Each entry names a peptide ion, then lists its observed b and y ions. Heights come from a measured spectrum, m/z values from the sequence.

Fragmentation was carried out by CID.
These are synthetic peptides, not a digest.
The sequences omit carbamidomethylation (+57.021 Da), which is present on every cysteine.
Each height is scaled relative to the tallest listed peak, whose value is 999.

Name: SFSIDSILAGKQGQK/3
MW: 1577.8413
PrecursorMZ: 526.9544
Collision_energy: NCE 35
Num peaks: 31
147.1128 1 y1+
166.6001 1 y3++
235.1077 140 b2+
275.1714 2 y2+
294.6768 2 y5++
322.1397 17 b3+
323.1876 3 y6++
332.1928 1 y3+
358.7061 7 y7++
435.2238 9 b4+
460.2514 6 y4+
471.7902 7 y9++
515.3062 52 y10++
550.2507 5 b5+
560.3058 2 b11++
572.8196 76 y11++
588.3464 16 y5+
624.3351 3 b12++
629.3617 68 y12++
637.2828 3 b6+
645.3679 7 y6+
652.8459 40 b13++
672.8777 999 y13++
716.4050 4 y7+
746.4119 10 y14++
750.3668 1 b7+
829.4890 2 y8+
863.4509 1 b8+
942.5731 1 y9+
1029.6051 1 y10+
1119.6045 1 b11+

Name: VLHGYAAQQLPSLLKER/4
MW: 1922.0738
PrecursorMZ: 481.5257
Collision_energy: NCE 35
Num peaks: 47
175.1190 7 y1+
213.1598 1 b2+
220.1464 1 y5+++
249.1571 1 y6+++
273.1739 1 y4++
281.5080 9 y7+++
285.6554 1 b5++
304.1616 8 y2+
319.2027 6 y8+++
321.1739 10 b6++
329.7159 2 y5++
350.2187 8 b3+
356.6925 109 b7++
361.8889 40 y9+++
373.2320 31 y6++
404.5751 234 y10+++
420.7218 394 b8++
421.7584 523 y7++
428.2541 70 y11+++
432.2565 16 y3+
451.9331 5 y12+++
506.2876 5 y13+++
525.2947 9 y14+++
540.6471 1 b15+++
541.2931 86 b10++
542.3297 999 y9++
545.3406 14 y4+
570.3035 17 b5+
583.6613 1 b16+++
589.8195 13 b11++
606.3589 242 y10++
633.3355 8 b12++
641.3406 88 b6+
658.4246 9 y5+
677.3961 4 y12++
689.8775 2 b13++
712.3777 145 b7+
745.4567 23 y6+
746.4196 10 b14++
810.4670 1 b15++
840.4363 26 b8+
842.5094 19 y7+
855.9680 1 y15++
955.5935 1 y8+
968.4948 11 b9+
1081.5789 1 b10+
1083.6521 1 y9+

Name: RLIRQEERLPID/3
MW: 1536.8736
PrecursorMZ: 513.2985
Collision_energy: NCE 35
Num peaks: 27
192.1419 5 b3++
247.1288 52 y2+
270.1924 545 b2+
307.1870 2 y5++
334.2217 154 b5++
344.1816 317 y3+
383.2765 268 b3+
398.7430 999 b6++
436.2296 22 y7++
457.2657 240 y4+
463.2643 684 b7++
539.3776 56 b4+
541.3149 284 b8++
578.3094 67 y9++
597.8569 151 b9++
613.3668 252 y5+
634.8515 370 y10++
646.3833 117 b10++
667.4362 31 b5+
691.3936 701 y11++
702.9254 152 b11++
742.4094 437 y6+
796.4788 60 b6+
871.4520 115 y7+
925.5214 33 b7+
999.5106 112 y8+
1081.6226 2 b8+

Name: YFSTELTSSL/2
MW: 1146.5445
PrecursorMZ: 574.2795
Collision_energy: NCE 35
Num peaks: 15
219.1339 123 y2+
306.1660 154 y3+
311.1390 128 b2+
398.1711 29 b3+
407.2137 386 y4+
520.2977 999 y5+
628.2613 595 b5+
649.3403 36 y6+
741.3454 326 b6+
750.3880 69 y7+
837.4200 39 y8+
842.3931 131 b7+
929.4251 74 b8+
984.4884 3 y9+
1016.4571 103 b9+

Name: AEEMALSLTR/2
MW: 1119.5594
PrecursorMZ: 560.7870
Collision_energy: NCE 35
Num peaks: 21
175.1190 64 y1+
201.0870 190 b2+
276.1666 279 y2+
295.1870 7 y5++
330.1296 175 b3+
389.2507 281 y3+
396.2258 6 y7++
460.7471 319 y8++
461.1701 319 b4+
476.2827 999 y4+
525.2684 36 y9++
532.2072 447 b5+
589.3668 639 y5+
645.2913 574 b6+
660.4039 473 y6+
732.3232 178 b7+
791.4444 321 y7+
845.4073 144 b8+
920.4870 459 y8+
946.4550 77 b9+
1049.5295 1 y9+

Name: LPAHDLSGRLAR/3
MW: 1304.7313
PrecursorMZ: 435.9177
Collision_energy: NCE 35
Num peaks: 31
175.1190 18 y1+
180.1237 1 y3++
210.1237 3 b4++
211.1441 108 b2+
246.1561 4 y2+
258.1743 5 y4++
267.6372 3 b5++
282.1812 30 b3+
286.6850 10 y5++
324.1792 18 b6++
330.2010 34 y6++
359.2401 17 y3+
386.7430 484 y7++
419.2401 36 b4+
444.2565 205 y8++
474.2565 12 b9++
512.7859 502 y9++
515.3412 7 y4+
530.7985 14 b10++
534.2671 157 b5+
548.3045 893 y10++
566.3171 18 b11++
572.3627 7 y5+
596.8309 999 y11++
647.3511 4 b6+
659.3947 12 y6+
734.3832 1 b7+
772.4788 13 y7+
791.4046 1 b8+
887.5057 2 y8+
947.5057 1 b9+

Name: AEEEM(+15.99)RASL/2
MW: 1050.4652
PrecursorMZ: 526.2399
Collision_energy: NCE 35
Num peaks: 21
201.0870 254 b2+
219.1339 246 y2+
290.1711 23 y3+
297.1574 2 y5++
330.1296 69 b3+
361.6787 4 y6++
381.6580 34 b6++
417.1765 203 b7++
426.2000 240 y7++
446.2722 252 y4+
459.1722 73 b4+
460.6925 999 b8++
490.7213 40 y8++
593.3076 168 y5+
606.2076 45 b5+
722.3502 213 y6+
762.3087 93 b6+
833.3458 551 b7+
851.3928 431 y7+
920.3778 136 b8+
980.4354 2 y8+

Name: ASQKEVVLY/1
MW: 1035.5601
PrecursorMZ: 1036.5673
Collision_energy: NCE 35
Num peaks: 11
394.2336 1 y3+
415.2299 23 b4+
493.3021 1 y4+
544.2725 77 b5+
622.3447 4 y5+
643.3409 258 b6+
742.4094 525 b7+
750.4396 26 y6+
855.4935 999 b8+
878.4982 9 y7+
965.5302 2 y8+